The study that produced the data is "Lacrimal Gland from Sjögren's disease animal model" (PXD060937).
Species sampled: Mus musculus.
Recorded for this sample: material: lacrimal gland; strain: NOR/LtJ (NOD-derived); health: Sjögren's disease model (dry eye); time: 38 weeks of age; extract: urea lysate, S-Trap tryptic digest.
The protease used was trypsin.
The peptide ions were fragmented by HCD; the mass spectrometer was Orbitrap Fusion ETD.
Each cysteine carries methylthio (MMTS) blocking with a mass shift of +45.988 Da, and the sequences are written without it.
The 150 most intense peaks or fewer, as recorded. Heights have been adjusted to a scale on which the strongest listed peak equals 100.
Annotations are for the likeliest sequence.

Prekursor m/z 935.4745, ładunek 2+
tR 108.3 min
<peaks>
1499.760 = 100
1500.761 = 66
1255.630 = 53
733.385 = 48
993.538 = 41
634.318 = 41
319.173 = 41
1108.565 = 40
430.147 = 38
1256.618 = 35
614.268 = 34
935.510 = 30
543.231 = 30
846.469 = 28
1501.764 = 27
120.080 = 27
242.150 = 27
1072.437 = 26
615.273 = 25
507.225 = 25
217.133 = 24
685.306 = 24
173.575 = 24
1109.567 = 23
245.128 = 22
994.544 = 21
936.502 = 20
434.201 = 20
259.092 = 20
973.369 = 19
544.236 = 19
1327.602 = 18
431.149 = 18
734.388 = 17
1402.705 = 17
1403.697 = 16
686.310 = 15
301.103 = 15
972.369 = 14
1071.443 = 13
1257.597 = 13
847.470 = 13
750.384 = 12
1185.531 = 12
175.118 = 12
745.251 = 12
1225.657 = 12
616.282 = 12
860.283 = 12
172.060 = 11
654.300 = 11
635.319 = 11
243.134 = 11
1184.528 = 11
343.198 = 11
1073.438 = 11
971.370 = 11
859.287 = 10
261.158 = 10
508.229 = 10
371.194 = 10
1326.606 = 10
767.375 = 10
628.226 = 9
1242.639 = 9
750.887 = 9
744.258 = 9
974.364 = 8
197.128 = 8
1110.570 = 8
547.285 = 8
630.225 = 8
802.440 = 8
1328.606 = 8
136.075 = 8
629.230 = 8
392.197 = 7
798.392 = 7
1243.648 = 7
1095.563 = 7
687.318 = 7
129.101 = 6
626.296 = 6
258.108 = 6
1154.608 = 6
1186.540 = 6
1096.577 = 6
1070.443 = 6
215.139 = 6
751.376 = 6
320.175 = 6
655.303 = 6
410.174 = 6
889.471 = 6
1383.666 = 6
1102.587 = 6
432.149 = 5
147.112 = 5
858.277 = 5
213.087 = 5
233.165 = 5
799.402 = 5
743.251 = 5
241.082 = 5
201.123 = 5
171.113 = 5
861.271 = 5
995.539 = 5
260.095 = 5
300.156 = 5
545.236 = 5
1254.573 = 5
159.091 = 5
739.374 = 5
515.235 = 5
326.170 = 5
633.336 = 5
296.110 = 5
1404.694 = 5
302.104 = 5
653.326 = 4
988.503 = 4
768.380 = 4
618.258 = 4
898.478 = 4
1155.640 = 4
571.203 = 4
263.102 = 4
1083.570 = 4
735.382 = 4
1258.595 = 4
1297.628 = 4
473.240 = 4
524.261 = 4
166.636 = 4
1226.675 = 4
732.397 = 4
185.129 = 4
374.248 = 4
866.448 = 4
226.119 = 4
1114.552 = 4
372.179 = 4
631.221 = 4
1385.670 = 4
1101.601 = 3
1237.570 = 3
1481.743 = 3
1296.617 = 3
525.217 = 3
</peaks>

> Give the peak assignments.
175.12  y1
319.17  y3
434.20  y4
547.29  y5
634.32  y6
733.39  y7
846.47  y8
993.54  y9
1108.57  y10
1255.63  y11
1402.71  y12
1499.76  y13
750.38  y13++
242.15  b3
371.19  b4
245.13  y2-NH3
1385.67  y12-NH3
1481.74  y13-H2O
343.20  a4
171.11  internal GL
201.12  internal SI
215.14  internal LE-CO
233.17  internal FI-CO
243.13  internal LE
261.16  internal FI
263.10  internal FD
300.16  internal GLE
392.20  internal PFF
410.17  internal FFD
507.23  internal PFFD
767.38  internal PFFDFI
120.08  immonium F
320.18  y3 isotope
508.23  internal PFFD isotope
635.32  y6 isotope
734.39  y7 isotope
750.89  y13++ isotope
768.38  internal PFFDFI isotope
847.47  y8 isotope
994.54  y9 isotope
995.54  y9 2nd isotope
1109.57  y10 isotope
1110.57  y10 2nd isotope
1403.70  y12 isotope
1404.69  y12 2nd isotope
1500.76  y13 isotope
1501.76  y13 2nd isotope

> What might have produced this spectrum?
1. AGLEPFFDFIVSIN[+0.9840]GSR: confident, 99%

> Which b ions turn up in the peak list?
b3 and b4.

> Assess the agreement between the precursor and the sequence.
Calculated m/z: 935.4727; error: +1.9 ppm.